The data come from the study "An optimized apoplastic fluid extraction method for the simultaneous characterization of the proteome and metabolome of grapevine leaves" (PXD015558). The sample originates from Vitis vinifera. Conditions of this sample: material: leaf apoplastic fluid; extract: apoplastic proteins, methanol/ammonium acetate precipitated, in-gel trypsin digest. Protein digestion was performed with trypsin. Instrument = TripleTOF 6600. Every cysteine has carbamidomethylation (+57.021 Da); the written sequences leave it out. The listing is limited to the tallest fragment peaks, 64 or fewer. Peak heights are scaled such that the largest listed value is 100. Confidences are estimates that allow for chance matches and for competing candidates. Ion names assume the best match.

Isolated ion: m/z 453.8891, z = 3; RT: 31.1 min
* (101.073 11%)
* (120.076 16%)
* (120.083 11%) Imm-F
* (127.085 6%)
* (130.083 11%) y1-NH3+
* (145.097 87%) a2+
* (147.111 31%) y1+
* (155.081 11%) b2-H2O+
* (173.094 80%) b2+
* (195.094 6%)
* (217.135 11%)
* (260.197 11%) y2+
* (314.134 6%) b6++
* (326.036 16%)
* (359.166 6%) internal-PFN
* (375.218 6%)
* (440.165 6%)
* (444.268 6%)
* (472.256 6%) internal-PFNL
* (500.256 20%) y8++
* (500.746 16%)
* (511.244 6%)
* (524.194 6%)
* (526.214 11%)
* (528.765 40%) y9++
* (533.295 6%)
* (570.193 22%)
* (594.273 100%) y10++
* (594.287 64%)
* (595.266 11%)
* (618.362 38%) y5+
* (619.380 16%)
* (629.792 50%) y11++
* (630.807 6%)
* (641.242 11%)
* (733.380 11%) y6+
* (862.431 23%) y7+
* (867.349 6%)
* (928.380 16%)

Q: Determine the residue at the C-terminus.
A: It is lysine (K).

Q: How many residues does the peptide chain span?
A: Its length is 12 residues.

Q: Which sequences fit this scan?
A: TAMGHEDPFNLK - fairly confident, 90%

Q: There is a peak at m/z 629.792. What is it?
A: Peak at m/z 629.792, assigned y11++: the last 11 residues (AMGHEDPFNLK), charge 2+.

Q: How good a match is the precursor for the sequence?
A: The theoretical m/z is 453.8836, which gives an error of +12.2 ppm.

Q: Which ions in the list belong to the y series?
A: y1, y2, y5, y6, y7, y8, y9, y10 and y11.

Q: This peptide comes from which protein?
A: non-reducing end alpha-L-arabinofuranosidase (VIT_08s0040g00320, F6HQS7), residues 447 to 458 (shared; other genes: 2).